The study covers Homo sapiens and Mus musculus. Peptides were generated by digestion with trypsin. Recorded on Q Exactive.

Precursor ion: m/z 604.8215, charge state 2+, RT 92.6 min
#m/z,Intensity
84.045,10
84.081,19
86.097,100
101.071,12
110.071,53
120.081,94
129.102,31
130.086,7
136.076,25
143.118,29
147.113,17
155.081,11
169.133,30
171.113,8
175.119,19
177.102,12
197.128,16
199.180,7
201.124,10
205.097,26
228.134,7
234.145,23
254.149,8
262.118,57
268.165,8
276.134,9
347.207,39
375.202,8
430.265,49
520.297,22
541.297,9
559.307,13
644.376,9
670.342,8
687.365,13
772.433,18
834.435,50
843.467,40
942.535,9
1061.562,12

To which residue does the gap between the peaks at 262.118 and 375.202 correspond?
Spacing 113.084 -> leucine or isoleucine (L/I), residue mass 113.084.

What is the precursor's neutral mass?
1207.628 Da = 2 × (m/z − 1.00728).

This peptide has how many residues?
Its length is 11 residues.

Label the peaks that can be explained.
immonium E-H2O at 84.05; immonium K-NH3 at 84.08; immonium L/I at 86.10; immonium Q at 101.07; immonium F at 120.08; y1-H2O at 129.10; y1-NH3 at 130.09; internal GI-CO at 143.12; y1 at 147.11; internal PV-CO at 169.13; internal GI at 171.11; a2 at 177.10; internal PV at 197.13; b2 at 205.10; internal GGI at 228.13; y2 at 234.15; b3 at 262.12; internal FQ at 276.13; a4 at 347.21; b4 at 375.20; y4 at 430.27; y5-H2O at 541.30; y5 at 559.31; y6-NH3 at 670.34; y6 at 687.37; y7 at 834.44; y10 at 1061.56

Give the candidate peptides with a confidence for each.
1) FGGIFQEPVSK (prob. 99%)

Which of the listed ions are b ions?
b2, b3 and b4.